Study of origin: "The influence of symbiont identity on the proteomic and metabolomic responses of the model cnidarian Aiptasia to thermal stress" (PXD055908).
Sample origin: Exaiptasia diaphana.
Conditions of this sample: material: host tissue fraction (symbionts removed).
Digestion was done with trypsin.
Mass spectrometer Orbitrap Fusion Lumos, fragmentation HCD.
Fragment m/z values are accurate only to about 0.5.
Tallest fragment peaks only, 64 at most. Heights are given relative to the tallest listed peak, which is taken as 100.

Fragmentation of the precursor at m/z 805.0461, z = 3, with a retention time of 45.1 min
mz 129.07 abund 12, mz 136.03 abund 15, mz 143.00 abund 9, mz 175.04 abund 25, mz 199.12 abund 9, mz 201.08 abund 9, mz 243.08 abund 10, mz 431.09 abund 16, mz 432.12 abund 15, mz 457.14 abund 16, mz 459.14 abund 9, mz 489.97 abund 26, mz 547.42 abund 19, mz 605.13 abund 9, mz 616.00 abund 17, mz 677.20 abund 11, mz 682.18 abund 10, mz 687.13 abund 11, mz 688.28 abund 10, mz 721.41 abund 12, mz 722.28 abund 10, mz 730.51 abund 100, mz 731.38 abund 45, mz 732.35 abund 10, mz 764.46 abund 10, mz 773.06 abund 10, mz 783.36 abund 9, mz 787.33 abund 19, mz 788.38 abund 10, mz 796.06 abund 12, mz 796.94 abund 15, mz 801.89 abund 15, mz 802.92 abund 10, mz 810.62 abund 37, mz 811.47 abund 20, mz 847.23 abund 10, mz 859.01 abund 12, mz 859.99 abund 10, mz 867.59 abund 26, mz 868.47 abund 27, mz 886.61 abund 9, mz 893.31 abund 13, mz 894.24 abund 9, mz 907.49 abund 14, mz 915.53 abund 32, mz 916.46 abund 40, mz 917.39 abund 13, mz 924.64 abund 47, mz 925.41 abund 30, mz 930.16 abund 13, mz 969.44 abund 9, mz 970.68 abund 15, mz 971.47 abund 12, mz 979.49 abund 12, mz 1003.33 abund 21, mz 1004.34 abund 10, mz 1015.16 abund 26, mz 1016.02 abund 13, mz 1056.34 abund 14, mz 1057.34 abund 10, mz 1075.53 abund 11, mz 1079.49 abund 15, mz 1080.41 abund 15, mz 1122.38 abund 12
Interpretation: AALEAQGSC[+57.0215]LNNKYSEGYPGQR
Estimated probability: 0.99
Runners-up: -
Modifications: carbamidomethylation on C9 | Calculated monoisotopic mass: 2412.1128 Da | Precursor error: +1.5 ppm | Explained intensity: 17% | Bond coverage: 7 of 21 | Taxon: Exaiptasia diaphana | Measured neutral mass: 2412.116 Da
Peak labels: 136.03 [Y immonium] | 143.00 [b2] | 175.04 [y1] | 457.14 [y4] | 677.20 [y6 or y18(3+)] | 893.31 [y8] | 894.24 [y8 M+1] | 915.53 [y16(2+)] | 1015.16 [y18(2+)] | 1056.34 [y9 or b20(2+)] | 1079.49 [y19(2+)]